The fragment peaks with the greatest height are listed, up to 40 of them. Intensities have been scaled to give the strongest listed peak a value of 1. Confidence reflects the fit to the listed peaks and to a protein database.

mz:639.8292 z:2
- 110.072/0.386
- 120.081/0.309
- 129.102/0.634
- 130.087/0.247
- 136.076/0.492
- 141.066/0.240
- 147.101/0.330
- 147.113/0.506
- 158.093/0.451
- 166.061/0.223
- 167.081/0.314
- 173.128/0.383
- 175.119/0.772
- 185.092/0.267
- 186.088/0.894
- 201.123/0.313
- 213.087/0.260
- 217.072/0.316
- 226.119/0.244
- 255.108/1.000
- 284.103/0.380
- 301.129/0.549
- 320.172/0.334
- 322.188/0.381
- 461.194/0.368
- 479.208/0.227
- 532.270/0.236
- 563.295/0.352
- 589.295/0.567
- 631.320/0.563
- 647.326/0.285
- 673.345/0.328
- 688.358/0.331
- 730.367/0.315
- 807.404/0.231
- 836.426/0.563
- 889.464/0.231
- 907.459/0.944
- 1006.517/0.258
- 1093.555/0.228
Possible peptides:
1. NASVASSVGMLSR (prob. 99%)
Modifications: none | Calculated mass: 1277.6398 Da | Error: +3.2 ppm | Bonds covered: 6 of 12 | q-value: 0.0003 | Taxon: Chlamydomonas reinhardtii | Observed mass: 1277.644 Da | Residues whose order the peaks leave open: N1-A2, S6-V8, G9-S12
Assigned peaks: [(175.12, "y1 +R"), (563.30, "y5"), (836.43, "y8 +SSV"), (907.46, "y9 +A"), (1006.52, "y10 +V"), (1093.56, "y11 +S"), (186.09, "b2 +NA"), (889.46, "y9-H2O"), (255.11, "b3-H2O"), (158.09, "a2"), (631.32, "precursor-NH3 2+")]

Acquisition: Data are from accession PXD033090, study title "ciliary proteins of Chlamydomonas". Source species: Chlamydomonas reinhardtii. The sample: strain: 21gr (CC-1690, mt+); genotype: wild type; material: cilia. The protein sample was treated with trypsin for digestion. Peptides were fragmented with HCD and the spectra were recorded on Q Exactive HF.